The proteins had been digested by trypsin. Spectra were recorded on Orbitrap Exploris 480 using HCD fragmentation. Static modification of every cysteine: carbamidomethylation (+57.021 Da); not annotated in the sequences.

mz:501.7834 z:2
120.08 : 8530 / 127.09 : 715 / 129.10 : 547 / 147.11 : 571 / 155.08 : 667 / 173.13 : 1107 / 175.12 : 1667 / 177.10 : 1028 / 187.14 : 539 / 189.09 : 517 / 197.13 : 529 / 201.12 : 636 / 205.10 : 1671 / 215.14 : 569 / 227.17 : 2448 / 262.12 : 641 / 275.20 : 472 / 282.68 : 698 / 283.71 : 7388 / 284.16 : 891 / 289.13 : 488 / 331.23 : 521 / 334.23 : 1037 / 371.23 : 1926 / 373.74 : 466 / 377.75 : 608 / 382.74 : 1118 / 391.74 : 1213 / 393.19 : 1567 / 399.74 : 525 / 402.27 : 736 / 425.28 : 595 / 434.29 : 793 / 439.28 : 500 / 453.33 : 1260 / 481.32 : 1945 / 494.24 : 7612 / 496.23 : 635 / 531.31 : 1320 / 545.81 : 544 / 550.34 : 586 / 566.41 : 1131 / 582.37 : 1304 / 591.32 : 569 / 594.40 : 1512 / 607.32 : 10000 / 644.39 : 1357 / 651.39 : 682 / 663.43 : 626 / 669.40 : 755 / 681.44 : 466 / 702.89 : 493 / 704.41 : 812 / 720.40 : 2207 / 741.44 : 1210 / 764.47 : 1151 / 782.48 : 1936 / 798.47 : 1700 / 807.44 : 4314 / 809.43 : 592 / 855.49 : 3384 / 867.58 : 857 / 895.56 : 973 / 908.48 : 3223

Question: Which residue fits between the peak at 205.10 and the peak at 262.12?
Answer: The two peaks differ by 57.02; this matches glycine (G), residue mass 57.02.

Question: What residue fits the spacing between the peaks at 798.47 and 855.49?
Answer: The spacing of 57.02 matches glycine (G), whose residue mass is 57.02.

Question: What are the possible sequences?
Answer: {"FGGPIEALAK": "99%"}

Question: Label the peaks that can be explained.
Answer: F immonium = 120.08; y1-H2O = 129.10; y1 = 147.11; a2 = 177.10; y2-NH3 = 201.12; b2 = 205.10; b3 = 262.12; y3 = 331.23; y7^2+ = 371.23; y8^2+ = 399.74; y4 = 402.27; y5 = 531.31; y6 = 644.39; y7 = 741.44; y8 = 798.47; y9 = 855.49

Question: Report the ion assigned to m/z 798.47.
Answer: m/z 798.47 is identified as y8, representing the last 8 residues (GPIEALAK), charge 1+.

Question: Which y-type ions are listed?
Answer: y1, y3, y4, y5, y6, y7, y8 and y9.

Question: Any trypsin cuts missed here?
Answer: Zero missed sites.

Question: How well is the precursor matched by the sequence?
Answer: The calculated m/z equals 501.7846; accordingly, the error equals -2.3 ppm.